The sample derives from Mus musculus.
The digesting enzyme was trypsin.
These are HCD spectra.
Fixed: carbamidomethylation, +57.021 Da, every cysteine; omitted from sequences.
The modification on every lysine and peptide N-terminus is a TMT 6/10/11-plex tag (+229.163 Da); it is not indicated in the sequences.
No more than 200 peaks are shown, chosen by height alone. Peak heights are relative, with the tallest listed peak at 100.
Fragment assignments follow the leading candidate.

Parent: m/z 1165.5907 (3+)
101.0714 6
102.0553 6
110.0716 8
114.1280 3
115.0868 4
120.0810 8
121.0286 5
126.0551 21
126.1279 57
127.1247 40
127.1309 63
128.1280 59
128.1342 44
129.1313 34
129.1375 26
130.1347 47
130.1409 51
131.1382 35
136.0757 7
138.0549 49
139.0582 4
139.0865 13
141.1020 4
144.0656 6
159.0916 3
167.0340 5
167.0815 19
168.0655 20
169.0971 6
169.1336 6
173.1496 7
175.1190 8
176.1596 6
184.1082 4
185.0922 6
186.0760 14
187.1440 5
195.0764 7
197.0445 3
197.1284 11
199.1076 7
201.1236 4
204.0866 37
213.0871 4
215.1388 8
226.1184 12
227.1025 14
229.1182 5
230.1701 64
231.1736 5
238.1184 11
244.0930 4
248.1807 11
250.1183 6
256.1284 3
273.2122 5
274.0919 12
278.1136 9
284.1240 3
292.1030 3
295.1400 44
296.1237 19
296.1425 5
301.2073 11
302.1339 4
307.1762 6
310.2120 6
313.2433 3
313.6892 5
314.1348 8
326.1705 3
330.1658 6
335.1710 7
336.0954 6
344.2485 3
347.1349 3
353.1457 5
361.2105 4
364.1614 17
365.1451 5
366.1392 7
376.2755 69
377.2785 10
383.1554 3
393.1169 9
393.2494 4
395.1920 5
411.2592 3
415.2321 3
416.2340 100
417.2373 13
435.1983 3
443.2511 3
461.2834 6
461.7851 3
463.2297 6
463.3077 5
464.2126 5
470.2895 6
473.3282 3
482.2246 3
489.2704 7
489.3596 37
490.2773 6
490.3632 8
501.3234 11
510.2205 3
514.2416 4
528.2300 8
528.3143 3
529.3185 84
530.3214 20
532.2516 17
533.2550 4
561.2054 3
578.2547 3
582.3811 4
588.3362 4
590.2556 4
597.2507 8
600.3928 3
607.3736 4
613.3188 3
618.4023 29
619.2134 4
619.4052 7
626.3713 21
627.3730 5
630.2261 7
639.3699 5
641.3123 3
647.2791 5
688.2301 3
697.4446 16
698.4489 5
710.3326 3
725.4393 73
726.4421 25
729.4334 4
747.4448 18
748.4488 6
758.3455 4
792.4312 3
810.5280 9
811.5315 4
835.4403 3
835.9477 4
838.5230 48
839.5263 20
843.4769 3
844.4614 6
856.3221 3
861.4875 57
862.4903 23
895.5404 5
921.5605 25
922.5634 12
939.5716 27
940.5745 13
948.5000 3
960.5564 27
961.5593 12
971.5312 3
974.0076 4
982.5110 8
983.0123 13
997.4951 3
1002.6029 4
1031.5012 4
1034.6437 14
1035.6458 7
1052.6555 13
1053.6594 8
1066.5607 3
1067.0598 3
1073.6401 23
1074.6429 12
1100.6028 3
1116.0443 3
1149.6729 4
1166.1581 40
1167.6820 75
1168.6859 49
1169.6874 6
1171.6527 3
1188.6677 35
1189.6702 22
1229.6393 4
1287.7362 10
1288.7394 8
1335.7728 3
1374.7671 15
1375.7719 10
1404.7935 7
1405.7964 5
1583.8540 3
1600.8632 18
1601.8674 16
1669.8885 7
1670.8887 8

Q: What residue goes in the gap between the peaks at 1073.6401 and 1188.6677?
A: Gap of 115.0276 observed, consistent with residue mass 115.0269 for aspartate (D).

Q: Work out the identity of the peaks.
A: 101.0714 (imm(Q)), 102.0553 (imm(E)), 126.1279 (reporter), 127.1247 (reporter), 127.1309 (reporter), 128.1280 (reporter), 128.1342 (reporter), 129.1313 (reporter), 129.1375 (reporter), 130.1347 (reporter), 130.1409 (reporter), 131.1382 (reporter), 141.1020 (internal-PA-28), 169.0971 (internal-PA), 169.1336 (internal-PV-28), 185.0922 (internal-DP-28), 187.1440 (internal-IT-28), 197.1284 (internal-PV), 199.1076 (internal-PE-28), 201.1236 (internal-DL-28), 213.0871 (internal-DP), 215.1388 (internal-IT), 226.1184 (internal-PQ), 227.1025 (internal-PE), 229.1182 (internal-DL), 230.1701 (cleaved tag), 231.1736 (cleaved tag isotope), 244.0930 (internal-NE), 273.2122 (a1), 284.1240 (internal-DPA), 296.1237 (internal-PES-18), 301.2073 (b1), 302.1339 (internal-SVD), 310.2120 (internal-LPV), 314.1348 (internal-PES), 326.1705 (internal-DLP), 330.1658 (internal-TID), 336.0954 (internal-PAS[+79.9663]), 376.2755 (y1), 377.2785 (y1 isotope), 393.1169 (internal-S[+79.9663]PQ), 411.2592 (internal-PVIT), 416.2340 (b2), 417.2373 (b2 isotope), 443.2511 (internal-ITID), 489.3596 (y2), 490.3632 (y2 isotope), 501.3234 (a3), 528.2300 (internal-PESVD), 528.3143 (y7-18(2+)), 529.3185 (b3), 530.3214 (b3 isotope), 561.2054 (internal-PAS[+79.9663]PQ), 600.3928 (y3-18), 618.4023 (y3), 619.2134 (internal-PQS[+79.9663]PE), 619.4052 (y3 isotope), 626.3713 (b4), 627.3730 (b4 isotope), 639.3699 (internal-PVITID), 641.3123 (internal-PESVDL), 697.4446 (a5), 698.4489 (a5 isotope), 725.4393 (b5), 726.4421 (b5 isotope), 729.4334 (y4-18), 747.4448 (y4), 748.4488 (y4 isotope), 810.5280 (a6), 811.5315 (a6 isotope), 835.4403 (y13-98(2+)), 835.9477 (y13-98(2+) isotope), 838.5230 (b6), 839.5263 (b6 isotope), 843.4769 (y5-18), 844.4614 (y5-17), 861.4875 (y5), 862.4903 (y5 isotope), 921.5605 (b7-18), 922.5634 (b7-18 isotope), 939.5716 (b7), 940.5745 (b7 isotope), 960.5564 (y6), 961.5593 (y6 isotope), 1031.5012 (y16-98(2+)), 1034.6437 (b8-18), 1035.6458 (b8-18 isotope), 1052.6555 (b8), 1053.6594 (b8 isotope), 1073.6401 (y7), 1074.6429 (y7 isotope), 1149.6729 (b9-18), 1167.6820 (b9), 1168.6859 (b9 isotope), 1169.6874 (b9 2nd isotope), 1188.6677 (y8), 1189.6702 (y8 isotope), 1287.7362 (y9), 1288.7394 (y9 isotope), 1335.7728 (b11), 1374.7671 (y10), 1375.7719 (y10 isotope), 1404.7935 (b12-98), 1405.7964 (b12-98 isotope), 1600.8632 (y12), 1601.8674 (y12 isotope), 1669.8885 (y13-98), 1670.8887 (y13-98 isotope)

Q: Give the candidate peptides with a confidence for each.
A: ADLPVITIDPAS[+79.9663]PQS[+79.9663]PESVDLVNEELK
Reliability: secure, 99%

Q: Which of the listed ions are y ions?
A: y1, y2, y3, y4, y5, y6, y7, y8, y9, y10 and y12.

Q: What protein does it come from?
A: Sodium/hydrogen exchanger 1 (Slc9a1, Q61165), residues 716 to 742.